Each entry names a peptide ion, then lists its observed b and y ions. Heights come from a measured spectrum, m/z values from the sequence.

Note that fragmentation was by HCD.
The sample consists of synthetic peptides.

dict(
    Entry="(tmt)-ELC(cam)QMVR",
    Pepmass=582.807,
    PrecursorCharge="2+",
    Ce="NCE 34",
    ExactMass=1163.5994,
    ions={175.119: (100, "y1"), 274.187: (8, "y2"), 359.213: (35, "b1"), 405.228: (6, "y3"), 472.297: (19, "b2"), 533.286: (6, "y4"), 632.328: (26, "b3"), 693.317: (12, "y5"), 760.386: (50, "b4"), 806.401: (27, "y6"), 891.427: (34, "b5"), 990.495: (16, "b6")}
)

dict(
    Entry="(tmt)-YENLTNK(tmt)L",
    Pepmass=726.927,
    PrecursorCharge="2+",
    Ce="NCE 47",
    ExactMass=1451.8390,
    ions={393.234: (100, "b1"), 489.360: (23, "y2"), 522.276: (89, "b2"), 603.403: (16, "y3"), 636.319: (83, "b3"), 704.450: (13, "y4"), 749.403: (17, "b4"), 817.534: (3, "y5"), 850.451: (6, "b5"), 964.494: (4, "b6"), 1060.620: (2, "y7")}
)

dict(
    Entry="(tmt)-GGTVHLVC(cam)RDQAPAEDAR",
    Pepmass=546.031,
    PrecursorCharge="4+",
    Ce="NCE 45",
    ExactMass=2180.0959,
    ions={175.119: (27, "y1"), 246.156: (100, "y2"), 287.192: (4, "b1"), 329.661: (2, "y6++"), 341.198: (20, "b5++"), 344.213: (13, "b2"), 361.183: (7, "y3"), 397.740: (5, "b6++"), 442.238: (2, "b10+++"), 445.261: (78, "b3"), 447.274: (2, "b7++"), 484.924: (1, "b11+++"), 490.226: (3, "y4"), 544.329: (69, "b4"), 561.263: (9, "y5"), 644.789: (3, "y11++"), 658.315: (19, "y6"), 662.853: (7, "b10++"), 681.388: (8, "b5"), 694.323: (6, "y12++"), 726.883: (5, "b11++"), 729.353: (6, "y7"), 750.865: (6, "y13++"), 762.401: (2, "b12++"), 794.472: (2, "b6"), 819.394: (2, "y14++"), 857.411: (5, "y8"), 972.438: (4, "y9")}
)

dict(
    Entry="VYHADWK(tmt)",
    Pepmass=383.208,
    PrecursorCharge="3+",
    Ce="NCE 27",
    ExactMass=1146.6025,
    ions={263.139: (1, "b2"), 281.681: (2, "y2++"), 293.635: (5, "b5++"), 374.713: (2, "y4++"), 376.276: (100, "y1"), 386.674: (2, "b6++"), 443.243: (31, "y5++"), 471.235: (2, "b4"), 524.774: (42, "y6++"), 562.355: (26, "y2"), 586.262: (15, "b5"), 677.382: (14, "y3"), 748.419: (37, "y4")}
)

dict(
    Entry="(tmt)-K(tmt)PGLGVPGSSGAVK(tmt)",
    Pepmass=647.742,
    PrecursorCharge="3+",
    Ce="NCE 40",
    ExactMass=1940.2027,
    ions={294.218: (10, "b1++"), 371.255: (10, "b3++"), 376.276: (53, "y1"), 427.797: (24, "b4++"), 456.308: (100, "b5++"), 466.274: (10, "y8++"), 475.344: (26, "y2"), 505.842: (28, "b6++"), 546.381: (10, "y3"), 582.879: (3, "b8++"), 587.428: (56, "b1"), 603.403: (22, "y4"), 626.395: (7, "b9++"), 669.911: (2, "b10++"), 690.435: (18, "y5"), 698.422: (3, "b11++"), 733.940: (2, "b12++"), 741.502: (4, "b3"), 777.467: (15, "y6"), 834.488: (29, "y7"), 854.586: (9, "b4"), 911.608: (34, "b5"), 931.541: (54, "y8"), 1010.676: (14, "b6"), 1087.631: (2, "y10"), 1354.789: (5, "y13")}
)

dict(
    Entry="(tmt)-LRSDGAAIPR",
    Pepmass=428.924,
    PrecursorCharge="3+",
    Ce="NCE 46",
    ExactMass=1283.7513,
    ions={175.119: (100, "y1"), 250.181: (27, "b2++"), 272.172: (79, "y2"), 293.697: (5, "b3++"), 343.254: (32, "b1"), 351.211: (62, "b4++"), 379.722: (30, "b5++"), 385.256: (11, "y3"), 415.240: (27, "b6++"), 450.759: (10, "b7++"), 456.293: (37, "y4"), 527.330: (8, "y5"), 584.352: (34, "y6"), 586.387: (4, "b3"), 699.378: (6, "y7"), 701.414: (12, "b4"), 758.436: (8, "b5"), 786.410: (12, "y8"), 829.473: (24, "b6"), 900.510: (6, "b7")}
)

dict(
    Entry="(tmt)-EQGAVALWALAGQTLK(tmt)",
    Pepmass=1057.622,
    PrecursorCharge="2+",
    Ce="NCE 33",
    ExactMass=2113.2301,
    ions={359.213: (53, "b1"), 376.276: (100, "y1"), 487.271: (41, "b2"), 489.360: (40, "y2"), 544.293: (22, "b3"), 590.407: (48, "y3"), 615.330: (73, "b4"), 714.398: (92, "b5"), 718.466: (15, "y4"), 775.488: (72, "y5"), 785.435: (91, "b6"), 846.525: (57, "y6"), 898.520: (91, "b7"), 959.609: (39, "y7"), 1030.646: (55, "y8"), 1084.599: (37, "b8"), 1155.636: (34, "b9"), 1216.725: (42, "y9"), 1268.720: (21, "b10"), 1329.809: (18, "y10"), 1339.757: (15, "b11"), 1396.779: (4, "b12"), 1400.846: (23, "y11"), 1499.915: (7, "y12"), 1524.837: (4, "b13"), 1570.952: (2, "y13"), 1625.885: (2, "b14"), 1627.973: (4, "y14"), 1738.969: (2, "b15"), 1756.032: (2, "y15")}
)